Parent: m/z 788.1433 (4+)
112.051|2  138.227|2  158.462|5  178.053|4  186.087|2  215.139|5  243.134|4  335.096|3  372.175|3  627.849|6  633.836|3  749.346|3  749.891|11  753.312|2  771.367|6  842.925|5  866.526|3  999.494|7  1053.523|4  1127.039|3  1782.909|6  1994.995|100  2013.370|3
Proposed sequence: LEEVNAELEQPDVWNEPERAQALGKER
Probability: 60%
Alternatives: other, 40%
Precursor neutral mass: 3148.544 Da
Matched peaks: 1994.995 = y(17), 627.849 = y(11)²⁺, 1782.909 = y(15), 215.139 = a(2), 243.134 = b(2), 1053.523 = y(18)-NH3²⁺, 372.175 = b(3), 186.087 = internal NA

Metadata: Sample origin: Escherichia coli. Recorded for this sample: strain: chi1488 (minicell-producing); material: minicells (cell poles); extract: anti-GFP pull-down of MS2-GFP-bound RNA, on-bead tryptic digest. Enzyme: trypsin. MS used: Q Exactive Plus. Fragment m/z values are singly charged equivalents where a charge could be assigned, and as recorded otherwise.